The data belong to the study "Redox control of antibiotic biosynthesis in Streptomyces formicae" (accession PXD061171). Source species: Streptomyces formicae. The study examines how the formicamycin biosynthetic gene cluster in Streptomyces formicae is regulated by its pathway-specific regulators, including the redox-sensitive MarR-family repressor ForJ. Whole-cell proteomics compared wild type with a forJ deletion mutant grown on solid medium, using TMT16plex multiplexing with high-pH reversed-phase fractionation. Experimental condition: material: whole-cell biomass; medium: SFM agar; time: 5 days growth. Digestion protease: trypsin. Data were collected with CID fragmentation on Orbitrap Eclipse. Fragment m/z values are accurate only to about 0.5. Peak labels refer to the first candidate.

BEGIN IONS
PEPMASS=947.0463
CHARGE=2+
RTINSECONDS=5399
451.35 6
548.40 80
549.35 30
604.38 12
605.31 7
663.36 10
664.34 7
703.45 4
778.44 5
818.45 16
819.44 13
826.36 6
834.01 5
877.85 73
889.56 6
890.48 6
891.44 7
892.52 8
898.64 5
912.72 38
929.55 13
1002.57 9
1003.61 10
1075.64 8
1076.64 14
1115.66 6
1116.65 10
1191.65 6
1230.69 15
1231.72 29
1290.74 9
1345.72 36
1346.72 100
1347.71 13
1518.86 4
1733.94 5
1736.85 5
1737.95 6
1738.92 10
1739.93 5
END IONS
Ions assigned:
y1 451.35
y2 548.40
y2 M+1 549.35
b3 604.38
y3 663.36
b4 703.45
y4 778.44
b5 818.45
b6 889.56
y5 891.44
b7 1002.57
y7 1075.64
b8 1115.66
b9 1230.69
b10 1345.72
Sequence: (+304.21)-ALDVDALLDDPK(+304.21)
Certainty: confident, 99%
Other contenders: nothing close
Mods: a TMTpro tag on the N-terminus and a TMTpro tag on K12
Calculated mass: 1892.0752 Da
Source protein: Arsenical pump-driving ATPase (KY5_4332c, A0A291QC27)
Residues: 27-38
Protein's organism: Streptomyces formicae
Stretches of unproven order: A1-D3